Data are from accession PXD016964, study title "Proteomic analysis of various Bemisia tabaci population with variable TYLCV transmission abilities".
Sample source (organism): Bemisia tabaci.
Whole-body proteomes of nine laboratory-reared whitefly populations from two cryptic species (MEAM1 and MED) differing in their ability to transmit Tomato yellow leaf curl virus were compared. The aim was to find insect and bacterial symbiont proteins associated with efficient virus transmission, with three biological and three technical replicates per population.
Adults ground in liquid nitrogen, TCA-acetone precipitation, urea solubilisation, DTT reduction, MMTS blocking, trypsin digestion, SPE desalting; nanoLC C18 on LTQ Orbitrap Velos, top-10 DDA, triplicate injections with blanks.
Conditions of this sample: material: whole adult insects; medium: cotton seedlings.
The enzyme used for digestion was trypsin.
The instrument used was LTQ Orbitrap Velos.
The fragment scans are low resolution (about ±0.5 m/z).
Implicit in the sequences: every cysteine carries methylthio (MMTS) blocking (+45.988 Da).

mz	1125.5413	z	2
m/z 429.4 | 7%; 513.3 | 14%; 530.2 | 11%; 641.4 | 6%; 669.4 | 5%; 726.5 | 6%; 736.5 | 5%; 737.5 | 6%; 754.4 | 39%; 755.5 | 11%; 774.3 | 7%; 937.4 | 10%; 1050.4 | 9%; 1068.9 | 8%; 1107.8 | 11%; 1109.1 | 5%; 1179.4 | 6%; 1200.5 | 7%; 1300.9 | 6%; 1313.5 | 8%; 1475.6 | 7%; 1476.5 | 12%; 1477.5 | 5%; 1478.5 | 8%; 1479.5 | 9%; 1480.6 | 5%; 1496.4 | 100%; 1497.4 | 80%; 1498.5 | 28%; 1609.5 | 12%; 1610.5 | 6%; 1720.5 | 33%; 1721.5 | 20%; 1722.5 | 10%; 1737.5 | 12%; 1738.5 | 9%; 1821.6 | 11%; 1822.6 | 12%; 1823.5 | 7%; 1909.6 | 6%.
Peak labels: y5 at 530.2, y7 at 774.3, y8 at 937.4, y9 at 1050.4, y10 at 1179.4, y13 at 1496.4, y14 at 1609.5, y15 at 1737.5, y17 at 1909.6, y19²⁺ at 1068.9, b5 at 513.3, b6 at 641.4, b7 at 754.4, b11 at 1200.5, b12 at 1313.5, b13 at 1476.5, b15 at 1720.5, b16 at 1821.6, y13-H2O at 1478.5, y13-NH3 at 1479.5, b7-H2O at 736.5, b7-NH3 at 737.5, a7 at 726.5, b7 iso1 at 755.5, b13 iso1 at 1477.5, y13-NH3 iso1 at 1480.6, y13 iso1 at 1497.4, y14 iso1 at 1610.5, b15 iso1 at 1721.5, y15 iso1 at 1738.5, b16 iso1 at 1822.6
Leading candidate: IKVGDQIPCAELYEDTPANK - 99%
Modified residues: only the fixed ones
Molecular formula: C97H156N24O33S2
Bond coverage: 11 of 19
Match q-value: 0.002
From protein: Peroxiredoxin-5 (BEMITA_LOCUS13945, A0A9P0AQ96)
Location: 54-73
Species: Bemisia tabaci
Observed mass: 2249.068 Da
Peptide ends: one end was not made by the enzyme
Order not shown by the fragments: K2-V3, G4-D5, P8-A10, E14-D15, P17-K20